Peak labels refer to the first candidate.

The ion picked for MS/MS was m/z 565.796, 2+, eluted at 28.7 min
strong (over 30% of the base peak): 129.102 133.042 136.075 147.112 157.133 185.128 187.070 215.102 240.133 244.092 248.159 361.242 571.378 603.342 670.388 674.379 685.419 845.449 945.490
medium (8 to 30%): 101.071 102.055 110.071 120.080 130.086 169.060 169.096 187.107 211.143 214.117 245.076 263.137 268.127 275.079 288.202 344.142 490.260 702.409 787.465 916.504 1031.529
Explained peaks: y1+ +K = 147.112, y2+ +T = 248.159, y3+ +I = 361.242, y5+ +PI = 571.378, y6+ +N = 685.419, y7+ +C(cam) = 845.449, b2+ +EG = 187.070, y1-H2O+ = 129.102, y1-NH3+ = 130.086, b2-H2O+ = 169.060, b3-H2O+ = 268.127, a1+ = 102.055, Imm-C(cam) = 133.042
ID: EGVC(cam)NPIITK (prob. 99%)
Matched intensity: 38%
Bonds covered: 7 of 9
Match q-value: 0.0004
Cleavage: one end was not made by the enzyme
Residues the ladder does not order: E1-G2, P6-I7

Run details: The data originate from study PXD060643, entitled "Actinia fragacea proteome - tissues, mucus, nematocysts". In terms of species, the sample is from Actinia fragacea. Protease: trypsin. Measurements were performed with Q Exactive HF as the instrument.